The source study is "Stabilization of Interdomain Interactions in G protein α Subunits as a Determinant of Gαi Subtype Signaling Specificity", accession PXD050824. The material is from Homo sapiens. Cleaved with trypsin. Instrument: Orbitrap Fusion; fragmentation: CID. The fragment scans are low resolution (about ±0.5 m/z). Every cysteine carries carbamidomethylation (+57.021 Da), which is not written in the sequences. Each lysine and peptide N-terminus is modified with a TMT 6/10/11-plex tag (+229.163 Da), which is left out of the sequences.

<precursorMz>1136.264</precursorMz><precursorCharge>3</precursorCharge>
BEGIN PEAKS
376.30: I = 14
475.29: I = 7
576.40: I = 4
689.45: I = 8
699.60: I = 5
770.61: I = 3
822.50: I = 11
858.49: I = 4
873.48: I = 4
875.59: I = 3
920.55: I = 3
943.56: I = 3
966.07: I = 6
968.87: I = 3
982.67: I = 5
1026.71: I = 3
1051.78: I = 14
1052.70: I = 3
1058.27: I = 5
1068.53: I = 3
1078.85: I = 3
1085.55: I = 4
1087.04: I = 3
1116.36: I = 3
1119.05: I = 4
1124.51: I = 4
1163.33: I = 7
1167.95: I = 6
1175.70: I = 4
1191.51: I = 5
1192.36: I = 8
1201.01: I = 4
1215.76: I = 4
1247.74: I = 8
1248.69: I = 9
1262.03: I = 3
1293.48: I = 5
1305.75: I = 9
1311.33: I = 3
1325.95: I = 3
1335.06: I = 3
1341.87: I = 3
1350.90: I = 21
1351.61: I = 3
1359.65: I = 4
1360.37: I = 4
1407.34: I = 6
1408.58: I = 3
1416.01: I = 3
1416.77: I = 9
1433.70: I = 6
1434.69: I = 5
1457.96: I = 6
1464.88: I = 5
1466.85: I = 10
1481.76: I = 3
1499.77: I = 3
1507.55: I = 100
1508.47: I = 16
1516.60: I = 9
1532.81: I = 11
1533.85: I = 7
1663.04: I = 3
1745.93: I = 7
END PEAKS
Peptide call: ASSTDMPSQISVVNVDQLWEDSVLTVK (very strong, 99%)
Modifications: only the fixed ones | Elemental formula: C143[13C]8H246N34[15N]2O50S | Share of listed intensity explained: 58% | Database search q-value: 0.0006 | From protein: Protein AHNAK2 (AHNAK2, Q8IVF2) | Protein's organism: Homo sapiens | Precursor neutral mass: 3405.770 Da | Order not shown by the fragments: A1-M6, P7-I10, S11-V12, N14-V15, D16-L18, W19-D21, S22-V23, L24-V26
Labelled peaks:
376.30	y1
689.45	y4
875.59	y6
1305.75	y9
1293.48	y21++
822.50	b6
1247.74	b10
1433.70	b12
1532.81	b13
1745.93	b15
873.48	b15++
1051.78	b18++
1359.65	b23++
1516.60	b26++
770.61	y5-H2O
1192.36	y19-H2O++
1350.90	b23-H2O++
1507.55	b26-H2O++
1466.85	y24++ or b25++
1434.69	b12 13C
1533.85	b13 13C